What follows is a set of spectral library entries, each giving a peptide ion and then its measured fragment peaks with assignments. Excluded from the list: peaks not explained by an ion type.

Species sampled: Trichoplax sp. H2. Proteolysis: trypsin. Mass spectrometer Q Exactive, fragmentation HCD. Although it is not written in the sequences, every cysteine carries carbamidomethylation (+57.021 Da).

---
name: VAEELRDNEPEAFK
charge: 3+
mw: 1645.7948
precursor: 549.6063
mz_array: [120.0809,129.1020,130.0858,143.1178,147.1128,171.1123,294.1808,298.1409,365.2159,553.2695,591.3094,674.3248,729.8430,738.8529,774.3728]
intensity_array: [100,55,35,54,57,27,14,8,7,8,8,8,6,51,66]
annotation: ["imm(F)","y1-H2O","y1-NH3","a2","y1","b2","y2","int(PEA)","y3","y9^2","y5","y11^2","y12-H2O^2","y12^2","y13^2"]
Chance of being right: 99%